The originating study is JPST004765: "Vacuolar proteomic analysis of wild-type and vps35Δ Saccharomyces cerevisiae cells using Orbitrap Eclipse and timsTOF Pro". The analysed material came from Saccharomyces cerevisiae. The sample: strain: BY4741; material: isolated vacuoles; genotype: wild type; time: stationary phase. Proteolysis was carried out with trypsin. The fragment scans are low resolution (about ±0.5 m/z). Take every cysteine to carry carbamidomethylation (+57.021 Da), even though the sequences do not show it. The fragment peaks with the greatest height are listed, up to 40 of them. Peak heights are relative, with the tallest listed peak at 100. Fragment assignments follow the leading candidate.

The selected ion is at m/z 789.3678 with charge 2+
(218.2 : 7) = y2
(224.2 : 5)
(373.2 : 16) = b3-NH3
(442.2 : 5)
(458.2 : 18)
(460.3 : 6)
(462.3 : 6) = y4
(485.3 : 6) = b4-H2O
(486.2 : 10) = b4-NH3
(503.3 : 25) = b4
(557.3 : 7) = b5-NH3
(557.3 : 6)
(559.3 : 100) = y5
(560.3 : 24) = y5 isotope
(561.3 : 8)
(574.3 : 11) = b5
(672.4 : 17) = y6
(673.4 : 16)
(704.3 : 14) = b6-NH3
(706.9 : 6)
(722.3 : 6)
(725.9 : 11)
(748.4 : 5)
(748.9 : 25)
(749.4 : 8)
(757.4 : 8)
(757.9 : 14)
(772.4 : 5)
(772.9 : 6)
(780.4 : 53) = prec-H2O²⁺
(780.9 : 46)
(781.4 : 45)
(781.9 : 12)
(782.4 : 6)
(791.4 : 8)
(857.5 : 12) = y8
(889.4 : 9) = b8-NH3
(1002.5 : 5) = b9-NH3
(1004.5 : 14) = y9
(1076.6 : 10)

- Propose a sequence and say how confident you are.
  QM[Oxidation]NLAM[Oxidation]GQLPEDAK
How sure: 0.99
Other possibilities: none

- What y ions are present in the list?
  y2, y4, y5, y6, y8 and y9.

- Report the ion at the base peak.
  m/z 559.3 is identified as y5, representing the last 5 residues (PEDAK), charge 1+.

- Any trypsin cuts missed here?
  None present.

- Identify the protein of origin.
  EH domain-containing and endocytosis protein 1 (EDE1, P34216), residues 879 to 892.